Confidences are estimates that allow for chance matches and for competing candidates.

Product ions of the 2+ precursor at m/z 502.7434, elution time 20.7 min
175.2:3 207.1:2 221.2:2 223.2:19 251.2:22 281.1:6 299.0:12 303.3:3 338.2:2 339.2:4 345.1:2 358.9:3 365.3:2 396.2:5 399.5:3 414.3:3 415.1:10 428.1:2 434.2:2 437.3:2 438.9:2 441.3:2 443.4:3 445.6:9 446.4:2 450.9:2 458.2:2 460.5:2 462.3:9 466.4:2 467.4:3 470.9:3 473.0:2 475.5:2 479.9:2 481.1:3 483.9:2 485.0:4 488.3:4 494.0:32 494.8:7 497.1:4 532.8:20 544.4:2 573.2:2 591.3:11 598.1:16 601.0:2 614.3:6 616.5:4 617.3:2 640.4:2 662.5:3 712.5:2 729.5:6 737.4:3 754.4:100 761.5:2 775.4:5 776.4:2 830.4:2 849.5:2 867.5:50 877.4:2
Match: HLYETGER
Assignment confidence: 99%
PTMs: none; Precursor error: -0.1 ppm; Stretches of unproven order: T5-E7
Fragment ions: 175.2 (y(1)), 223.2 (a(2)), 251.2 (b(2)), 396.2 (b(3)-H2O), 414.3 (b(3)), 462.3 (y(4)), 494.0 (prec-H2O++), 573.2 (y(5)-H2O), 591.3 (y(5)), 737.4 (y(6)-NH3), 754.4 (y(6)), 830.4 (b(7)), 849.5 (y(7)-H2O), 867.5 (y(7))

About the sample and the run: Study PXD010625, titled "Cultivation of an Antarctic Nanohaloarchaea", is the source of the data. The proteins underwent trypsin digestion. Mass spectrometer used: Orbitrap Fusion Lumos. MS2 resolution: low (0.5 m/z tolerance).